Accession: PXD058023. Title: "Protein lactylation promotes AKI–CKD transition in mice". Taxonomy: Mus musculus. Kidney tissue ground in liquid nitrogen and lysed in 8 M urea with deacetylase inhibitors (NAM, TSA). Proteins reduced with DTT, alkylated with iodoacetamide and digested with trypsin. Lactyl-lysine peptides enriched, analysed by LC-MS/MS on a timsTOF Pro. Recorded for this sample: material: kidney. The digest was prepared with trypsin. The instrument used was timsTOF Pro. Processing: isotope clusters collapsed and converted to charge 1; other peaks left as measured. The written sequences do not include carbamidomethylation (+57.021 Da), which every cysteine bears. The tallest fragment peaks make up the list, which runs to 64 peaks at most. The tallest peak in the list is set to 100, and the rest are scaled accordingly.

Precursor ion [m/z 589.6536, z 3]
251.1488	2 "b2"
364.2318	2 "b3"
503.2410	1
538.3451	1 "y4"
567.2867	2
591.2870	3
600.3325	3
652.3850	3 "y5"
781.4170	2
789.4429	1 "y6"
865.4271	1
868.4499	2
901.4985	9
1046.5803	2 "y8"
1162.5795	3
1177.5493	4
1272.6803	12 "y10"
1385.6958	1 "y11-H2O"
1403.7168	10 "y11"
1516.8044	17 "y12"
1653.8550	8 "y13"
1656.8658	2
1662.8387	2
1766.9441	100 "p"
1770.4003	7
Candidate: LHLMPEGK(lac)HNLHLR (85%); alternatively none of these (15%)
Elemental formula: C78H127N25O20S; Theoretical neutral mass: 1765.9410 Da; Precursor error: -1.1 ppm; Intensity explained: 79%; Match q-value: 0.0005; Order not fixed by the main ion series: P5-E6, G7-K8, L11-R14